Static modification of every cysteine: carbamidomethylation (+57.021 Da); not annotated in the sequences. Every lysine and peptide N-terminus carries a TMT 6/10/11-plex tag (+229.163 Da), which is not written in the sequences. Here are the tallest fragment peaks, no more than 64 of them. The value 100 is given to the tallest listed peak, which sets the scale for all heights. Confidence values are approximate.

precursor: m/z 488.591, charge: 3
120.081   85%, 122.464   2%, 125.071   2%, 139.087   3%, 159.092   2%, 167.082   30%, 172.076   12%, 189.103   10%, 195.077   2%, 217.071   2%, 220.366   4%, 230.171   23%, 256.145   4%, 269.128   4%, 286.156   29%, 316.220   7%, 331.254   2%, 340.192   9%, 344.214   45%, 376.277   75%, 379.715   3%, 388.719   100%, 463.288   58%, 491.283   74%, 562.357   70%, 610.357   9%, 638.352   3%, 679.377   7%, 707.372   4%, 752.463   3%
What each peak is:
376.277: y1 +K
562.357: y2 +W
344.214: b2 +GG
491.283: b3 +F
638.352: b4 +F
707.372: b5-H3PO4
316.220: a2
463.288: a3
610.357: a4
120.081: imm F
159.092: imm W
230.171: tag ion
Candidates, best first:
- GGFFS[Phospho]PWK (0.99)
Chemical formula: C63[13C]8H101N12[15N]2O17P
Backbone bonds with an ion: 5 of 7
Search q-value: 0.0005
Observed mass: 1462.751 Da

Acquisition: The specimen is from Mus musculus. Experimental condition: method: TMT labelled, phosphopeptide enrichment, LC-MS/MS. Proteolysis: trypsin. The fragments were produced by HCD.